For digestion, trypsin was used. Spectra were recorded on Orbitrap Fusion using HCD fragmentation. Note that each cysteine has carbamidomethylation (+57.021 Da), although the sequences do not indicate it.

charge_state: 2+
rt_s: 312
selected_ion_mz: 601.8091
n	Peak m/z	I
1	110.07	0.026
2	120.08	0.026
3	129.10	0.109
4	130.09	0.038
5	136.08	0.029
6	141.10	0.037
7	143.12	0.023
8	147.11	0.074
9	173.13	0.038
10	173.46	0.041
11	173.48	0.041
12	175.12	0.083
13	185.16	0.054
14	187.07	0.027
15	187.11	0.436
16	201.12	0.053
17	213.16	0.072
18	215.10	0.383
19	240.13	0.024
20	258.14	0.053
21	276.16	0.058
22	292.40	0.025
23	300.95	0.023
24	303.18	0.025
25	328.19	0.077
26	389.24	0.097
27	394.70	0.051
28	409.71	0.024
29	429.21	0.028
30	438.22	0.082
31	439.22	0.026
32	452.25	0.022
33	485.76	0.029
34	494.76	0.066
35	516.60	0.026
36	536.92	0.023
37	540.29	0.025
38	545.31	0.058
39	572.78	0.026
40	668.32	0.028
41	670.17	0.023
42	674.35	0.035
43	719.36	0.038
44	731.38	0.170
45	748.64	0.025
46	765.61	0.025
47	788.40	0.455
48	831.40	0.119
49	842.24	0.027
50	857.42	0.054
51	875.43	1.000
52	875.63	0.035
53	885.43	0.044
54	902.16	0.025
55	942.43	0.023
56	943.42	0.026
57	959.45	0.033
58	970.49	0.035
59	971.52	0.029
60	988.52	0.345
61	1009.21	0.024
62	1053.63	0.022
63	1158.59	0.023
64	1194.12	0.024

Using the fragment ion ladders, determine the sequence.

Charge 2+ and m/z 601.8091 put the neutral mass of the precursor at 1201.604 Da.

Stepping through the y ions from the C-terminus, beginning from water plus a proton (19.018):
y1 175.12: +156.10 = R
y2 303.18: +128.06 = Q
y? 545.31: +242.13 = tentatively E + L/I, or K + N, order unknown
y? 674.35: +129.04 = E
y? 731.38: +57.03 = G
y? 788.40: +57.02 = G
y? 875.43: +87.03 = S
y? 988.52: +113.09 = L/I
Difference between MH+ and the last y ion: 214.09 = tentatively D + V, order unknown

b ions: N-terminus first, starting mass one proton (1.007):
b2 215.10: +214.09 = tentatively D + V, order unknown
b3 328.19: +113.09 = L/I

So far the sequence reads {214.09}LSGGE{242.13}QR, with masses in place of the unread parts. L = Leu or Ile.

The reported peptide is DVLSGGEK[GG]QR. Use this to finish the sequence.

Gap 214.09 -> DV (214.095)
Gap 242.13 -> K[GG] (242.138)
Total: 1201.605 Da calculated, 1201.604 Da from the precursor.

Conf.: 99%
Annotated peaks: 173.13 (internal-LS-CO), 175.12 (y1), 185.16 (internal-VL-CO), 187.11 (a2), 201.12 (internal-LS), 213.16 (internal-VL), 215.10 (b2), 240.13 (internal-LSG-H2O), 258.14 (internal-LSG), 303.18 (y2), 328.19 (b3), 394.70 (y6²⁺), 429.21 (y7-H2O²⁺), 438.22 (y7²⁺), 485.76 (y8-H2O²⁺), 494.76 (y8²⁺), 545.31 (y3), 674.35 (y4), 731.38 (y5), 788.40 (y6), 857.42 (y7-H2O), 875.43 (y7), 988.52 (y8)